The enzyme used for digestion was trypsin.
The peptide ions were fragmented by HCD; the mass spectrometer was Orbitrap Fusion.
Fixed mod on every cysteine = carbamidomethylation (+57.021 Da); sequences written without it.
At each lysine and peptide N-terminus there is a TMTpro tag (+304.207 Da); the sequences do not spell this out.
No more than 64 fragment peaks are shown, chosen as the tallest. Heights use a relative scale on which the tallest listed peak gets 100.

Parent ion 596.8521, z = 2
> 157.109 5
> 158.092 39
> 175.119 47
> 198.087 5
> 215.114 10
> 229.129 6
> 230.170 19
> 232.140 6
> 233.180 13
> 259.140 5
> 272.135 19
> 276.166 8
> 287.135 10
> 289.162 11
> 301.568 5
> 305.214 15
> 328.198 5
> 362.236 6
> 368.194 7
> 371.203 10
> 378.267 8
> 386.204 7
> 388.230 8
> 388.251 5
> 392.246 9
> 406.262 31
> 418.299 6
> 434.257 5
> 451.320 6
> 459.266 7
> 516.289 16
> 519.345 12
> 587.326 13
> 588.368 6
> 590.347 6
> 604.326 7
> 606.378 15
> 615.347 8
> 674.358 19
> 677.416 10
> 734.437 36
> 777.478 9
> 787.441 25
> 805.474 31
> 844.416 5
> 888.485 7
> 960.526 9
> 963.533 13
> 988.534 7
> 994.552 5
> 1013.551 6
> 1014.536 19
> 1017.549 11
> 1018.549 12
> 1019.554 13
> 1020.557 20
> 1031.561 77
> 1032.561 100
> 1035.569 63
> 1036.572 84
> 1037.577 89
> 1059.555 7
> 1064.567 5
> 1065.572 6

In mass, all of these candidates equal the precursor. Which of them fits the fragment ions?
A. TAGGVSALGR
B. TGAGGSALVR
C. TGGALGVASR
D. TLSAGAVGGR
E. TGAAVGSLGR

Option D.

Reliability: 99%
Fragment assignments: 157.109 y1-H2O; 158.092 y1-NH3; 175.119 y1; 215.114 y2-NH3; 232.140 y2; 272.135 y3-NH3; 287.135 internal SAGA; 289.162 y3; 305.214 whole tag; 371.203 y4-NH3; 378.267 a1; 388.230 y4; 406.262 b1; 459.266 y5; 516.289 y6; 519.345 b2; 587.326 y7; 588.368 b3-H2O; 606.378 b3; 674.358 y8; 677.416 b4; 734.437 b5; 777.478 a6; 787.441 y9; 805.474 b6